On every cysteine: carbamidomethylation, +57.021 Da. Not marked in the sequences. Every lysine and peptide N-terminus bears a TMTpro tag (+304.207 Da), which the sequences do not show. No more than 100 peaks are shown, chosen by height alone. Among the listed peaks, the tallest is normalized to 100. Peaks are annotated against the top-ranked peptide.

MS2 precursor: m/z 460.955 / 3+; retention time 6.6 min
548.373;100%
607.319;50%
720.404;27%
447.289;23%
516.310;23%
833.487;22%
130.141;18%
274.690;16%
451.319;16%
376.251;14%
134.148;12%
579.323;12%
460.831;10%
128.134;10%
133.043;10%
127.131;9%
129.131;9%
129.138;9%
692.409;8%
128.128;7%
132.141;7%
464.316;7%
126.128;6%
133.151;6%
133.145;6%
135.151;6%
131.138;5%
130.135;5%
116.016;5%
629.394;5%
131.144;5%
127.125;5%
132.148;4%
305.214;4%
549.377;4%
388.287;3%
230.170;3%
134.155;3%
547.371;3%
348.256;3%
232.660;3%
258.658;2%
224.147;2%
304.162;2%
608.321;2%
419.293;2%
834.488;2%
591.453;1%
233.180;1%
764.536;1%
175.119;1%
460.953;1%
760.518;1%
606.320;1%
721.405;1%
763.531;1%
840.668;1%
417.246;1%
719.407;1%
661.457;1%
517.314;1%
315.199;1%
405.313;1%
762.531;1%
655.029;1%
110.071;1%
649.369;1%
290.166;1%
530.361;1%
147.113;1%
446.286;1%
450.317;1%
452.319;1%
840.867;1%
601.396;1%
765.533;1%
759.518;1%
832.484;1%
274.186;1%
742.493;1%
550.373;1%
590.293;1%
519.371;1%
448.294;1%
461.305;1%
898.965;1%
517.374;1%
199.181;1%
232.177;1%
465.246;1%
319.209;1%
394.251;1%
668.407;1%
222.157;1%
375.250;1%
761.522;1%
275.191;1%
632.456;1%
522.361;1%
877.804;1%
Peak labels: [(126.128, "reporter ion"), (127.125, "reporter ion"), (127.131, "reporter ion"), (128.128, "reporter ion"), (128.134, "reporter ion"), (129.131, "reporter ion"), (129.138, "reporter ion"), (130.135, "reporter ion"), (130.141, "reporter ion"), (131.138, "reporter ion"), (131.144, "reporter ion"), (132.141, "reporter ion"), (132.148, "reporter ion"), (133.043, "Imm-C(cam)"), (133.145, "reporter ion"), (133.151, "reporter ion"), (134.148, "reporter ion"), (134.155, "reporter ion"), (135.151, "reporter ion"), (274.690, "y2++"), (275.191, "y2++ isotope"), (305.214, "whole tag"), (348.256, "a1"), (376.251, "b1"), (419.293, "a2"), (447.289, "b2"), (448.294, "b2 isotope"), (451.319, "y1"), (452.319, "y1 isotope"), (460.953, "precursor+++"), (530.361, "y2-H2O"), (548.373, "y2"), (549.377, "y2 isotope"), (579.323, "a3"), (607.319, "b3"), (608.321, "b3 isotope"), (661.457, "y3"), (692.409, "a4"), (720.404, "b4"), (721.405, "b4 isotope"), (833.487, "b5"), (834.488, "b5 isotope")]
What it could be:
1. AACLLPK [near certain, 99%]
Chemical formula: C50[13C]14H111N11[15N]4O15S
Calculated mass: 1379.8456 Da
Share of listed intensity explained: 82%
Bond coverage: 6 of 6
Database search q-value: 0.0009
Precursor neutral mass: 1379.843 Da
Residues whose order the peaks leave open: none

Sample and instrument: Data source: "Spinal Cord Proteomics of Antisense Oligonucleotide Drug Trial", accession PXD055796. Sample from Homo sapiens. Sample details: run type: fraction series; material: spinal cord tissue; extract: high-pH reversed-phase peptide fraction; fraction: 25. Protein cleavage by trypsin. The measurements used Orbitrap Astral as the mass spectrometer and HCD for fragmentation.